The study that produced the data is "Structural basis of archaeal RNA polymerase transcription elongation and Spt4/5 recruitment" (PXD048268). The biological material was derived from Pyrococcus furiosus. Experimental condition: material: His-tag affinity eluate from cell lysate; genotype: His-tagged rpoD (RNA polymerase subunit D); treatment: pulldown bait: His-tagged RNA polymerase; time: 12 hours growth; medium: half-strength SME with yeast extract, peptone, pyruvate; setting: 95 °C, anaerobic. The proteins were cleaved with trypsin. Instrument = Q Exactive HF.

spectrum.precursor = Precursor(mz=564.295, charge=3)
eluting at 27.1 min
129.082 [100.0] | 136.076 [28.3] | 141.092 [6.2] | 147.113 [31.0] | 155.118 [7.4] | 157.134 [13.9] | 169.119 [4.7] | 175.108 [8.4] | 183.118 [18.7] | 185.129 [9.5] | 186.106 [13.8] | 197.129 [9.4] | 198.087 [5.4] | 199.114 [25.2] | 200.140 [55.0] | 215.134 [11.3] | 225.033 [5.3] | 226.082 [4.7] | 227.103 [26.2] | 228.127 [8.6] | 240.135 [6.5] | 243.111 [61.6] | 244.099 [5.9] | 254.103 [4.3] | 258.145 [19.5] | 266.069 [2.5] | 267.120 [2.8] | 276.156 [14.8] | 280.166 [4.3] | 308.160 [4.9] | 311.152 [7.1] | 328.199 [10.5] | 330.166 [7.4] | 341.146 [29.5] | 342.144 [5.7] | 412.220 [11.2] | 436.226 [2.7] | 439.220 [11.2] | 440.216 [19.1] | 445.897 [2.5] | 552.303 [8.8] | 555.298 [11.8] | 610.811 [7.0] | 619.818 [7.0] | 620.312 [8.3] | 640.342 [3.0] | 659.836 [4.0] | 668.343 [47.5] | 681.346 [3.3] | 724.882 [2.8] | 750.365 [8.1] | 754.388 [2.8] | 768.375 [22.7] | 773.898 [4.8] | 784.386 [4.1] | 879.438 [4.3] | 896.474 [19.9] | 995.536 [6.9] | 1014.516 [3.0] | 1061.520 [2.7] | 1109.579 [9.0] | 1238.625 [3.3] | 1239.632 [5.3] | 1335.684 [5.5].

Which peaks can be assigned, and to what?
imm(Y) 136.076, y1 147.113, b3-NH3 226.082, PE internal 227.103, b3 243.111, y2-H2O 258.145, y2 276.156, SEL internal 330.166, PEN internal 341.146, y3 439.220, PENV internal 440.216, y4 552.303, y9 2+ 555.298, y10-H2O 2+ 610.811, y10 2+ 619.818, y11-NH3 2+ 659.836, y11 2+ 668.343, y5 681.346, y12 2+ 724.882, y6-H2O 750.365, y6 768.375, y7-NH3 879.438, y7 896.474, y8 995.536, y9 1109.579, y10 1238.625, y11 1335.684

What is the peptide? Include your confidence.
GANLPENVKSELYEK [99%]

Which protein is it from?
DNA-directed RNA polymerase subunit Rpo1C (rpo1C, Q8U0M5), residues 15 to 29.

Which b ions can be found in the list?
b3.

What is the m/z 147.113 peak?
The annotation at m/z 147.113 is y1, which stands for the last residue (K), charge 1+.